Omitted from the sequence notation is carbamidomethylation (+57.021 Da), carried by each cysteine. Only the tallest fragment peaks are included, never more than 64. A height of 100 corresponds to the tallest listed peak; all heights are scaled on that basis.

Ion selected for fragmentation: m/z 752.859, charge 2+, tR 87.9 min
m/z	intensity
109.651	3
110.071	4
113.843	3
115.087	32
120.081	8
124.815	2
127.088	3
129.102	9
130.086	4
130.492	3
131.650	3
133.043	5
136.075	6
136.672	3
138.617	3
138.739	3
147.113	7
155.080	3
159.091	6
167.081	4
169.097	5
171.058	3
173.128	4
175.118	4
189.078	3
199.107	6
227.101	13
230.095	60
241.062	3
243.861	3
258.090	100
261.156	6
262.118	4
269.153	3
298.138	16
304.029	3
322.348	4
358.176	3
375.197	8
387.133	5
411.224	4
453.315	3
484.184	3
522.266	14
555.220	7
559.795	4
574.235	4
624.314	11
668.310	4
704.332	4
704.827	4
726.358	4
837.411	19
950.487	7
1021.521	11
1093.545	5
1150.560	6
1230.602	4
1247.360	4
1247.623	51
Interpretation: PCPEAISEVFNNK
Match confidence: 0.99
Elemental formula: C65H101N17O22S
Calculated monoisotopic mass: 1503.7028 Da
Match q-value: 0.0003
Taxon: Mus musculus
Assignments: b2 258.090, a2 230.095, y11 1247.623, y7 837.411, PEA internal 298.138, y4 522.266, PE internal 227.101, y11++ 624.314, y9 1021.521, y1-H2O 129.102, Imm-F 120.081, y3 375.197, y8 950.487, y1 147.113, b5 555.220, y10 1150.560, y2 261.156, PE-CO internal 199.107, Imm-C(cam) 133.043, CPE internal 387.133, PEAI internal 411.224, y1-NH3 130.086, b6 668.310, y11-NH3 1230.602, FN internal 262.118, y12++ 704.332, y3-NH3 358.176, b4 484.184

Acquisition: Source species: Mus musculus. Experimental condition: material: retina; genotype: Pde6b rd10 homozygous; health: retinitis pigmentosa model; time: postnatal day 38; setting: dark rearing to postnatal day 28, then cyclic light rearing for 9 days; sex: female. Peptides were generated by digestion with trypsin. Note that the data were acquired on Q Exactive with HCD fragmentation.